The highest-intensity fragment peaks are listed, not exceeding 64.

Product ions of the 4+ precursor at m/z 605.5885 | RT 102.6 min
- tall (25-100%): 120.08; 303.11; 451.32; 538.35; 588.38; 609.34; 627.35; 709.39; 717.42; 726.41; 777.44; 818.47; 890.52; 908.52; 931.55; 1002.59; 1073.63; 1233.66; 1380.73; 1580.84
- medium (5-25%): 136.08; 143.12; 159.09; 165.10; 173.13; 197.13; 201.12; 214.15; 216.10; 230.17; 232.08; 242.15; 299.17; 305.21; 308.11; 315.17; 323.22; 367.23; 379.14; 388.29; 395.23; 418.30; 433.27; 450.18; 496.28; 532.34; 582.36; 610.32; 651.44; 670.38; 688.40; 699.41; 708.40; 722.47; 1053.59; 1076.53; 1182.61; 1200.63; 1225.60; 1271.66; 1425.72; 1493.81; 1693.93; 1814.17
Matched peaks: 120.08: F immonium, 173.13: LS-CO internal, 201.12: LS internal, 214.15: a2, 216.10: TN internal, 232.08: C(cam)A internal, 242.15: b2, 299.17: b3, 303.11: C(cam)AA internal, 305.21: cleaved tag, 308.11: FC(cam) internal, 315.17: TNV internal, 379.14: FC(cam)A internal, 395.23: b4-NH3, 450.18: FC(cam)AA internal, 451.32: y1, 496.28: b5-NH3, 588.38: y2, 609.34: b6-H2O, 610.32: b6-NH3, 627.35: b6, 699.41: y3-H2O, 708.40: b7-H2O, 709.39: b7-NH3, 717.42: y3, 726.41: b7, 818.47: y4, 908.52: b9-H2O, 931.55: y5, 1002.59: y6, 1073.63: y7, 1233.66: y8, 1380.73: y9, 1493.81: y10, 1580.84: y11, 1693.93: y12
Interpretation: QLGITNVLSLFC(cam)AALTEHK(tmtpro)
Confidence: very high, 99%
Alternatives: -
Calculated mass: 2418.3266 Da
Precursor mass error: -0.7 ppm
Matched intensity: 74%
Bond coverage: 15 of 18
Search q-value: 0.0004
Source protein: SET binding factor 1 (Sbf1, M0RAP5)
Precursor neutral mass: 2418.325 Da

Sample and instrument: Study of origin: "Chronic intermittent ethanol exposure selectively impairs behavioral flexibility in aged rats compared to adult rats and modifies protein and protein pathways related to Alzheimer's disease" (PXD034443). The sample is from Rattus norvegicus. The sample: material: hippocampus; time: young adult (8 weeks old at start); tmt mix: ethanol gavage and water gavage rats; fraction: 22. The proteins underwent trypsin digestion. Analysis was carried out on Q Exactive HF.